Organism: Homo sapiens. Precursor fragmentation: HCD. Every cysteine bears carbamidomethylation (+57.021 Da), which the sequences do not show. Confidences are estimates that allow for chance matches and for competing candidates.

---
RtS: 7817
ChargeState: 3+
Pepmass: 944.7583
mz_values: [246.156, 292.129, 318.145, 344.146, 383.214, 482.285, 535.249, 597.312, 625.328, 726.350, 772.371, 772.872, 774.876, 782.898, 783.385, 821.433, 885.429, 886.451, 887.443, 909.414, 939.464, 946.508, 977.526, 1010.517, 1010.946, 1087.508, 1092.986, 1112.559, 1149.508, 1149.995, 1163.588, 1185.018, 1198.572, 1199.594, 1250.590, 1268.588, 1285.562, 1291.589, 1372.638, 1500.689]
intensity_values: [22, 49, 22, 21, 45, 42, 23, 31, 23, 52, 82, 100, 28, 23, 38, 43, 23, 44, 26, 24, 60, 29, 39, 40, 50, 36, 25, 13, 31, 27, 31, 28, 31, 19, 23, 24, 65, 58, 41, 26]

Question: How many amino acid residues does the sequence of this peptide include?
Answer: Peptide length = 27 residues.

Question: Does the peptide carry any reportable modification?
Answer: No modifications to list.

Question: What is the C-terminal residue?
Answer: R = arginine.

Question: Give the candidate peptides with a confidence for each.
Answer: ATYQANYGFSNDGASSSTANVEDVHAR (confidence 99%)

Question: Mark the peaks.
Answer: y2+ = 246.16; y3+ = 383.21; y4+ = 482.29; y5+ = 597.31; y6+ = 726.35; y8+ = 939.46; y9+ = 1010.52; y11+ = 1198.57; y13+ = 1372.64; y15+ = 1500.69; y20++ = 1010.95; y22++ = 1149.51; y23++ = 1185.02; b5+ = 535.25; y12-NH3+ = 1268.59; b3-H2O+ = 318.15; YQ internal = 292.13; VED internal = 344.15

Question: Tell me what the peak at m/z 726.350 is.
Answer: The peak at m/z 726.350 is y6+: the last 6 residues (EDVHAR), charge 1+.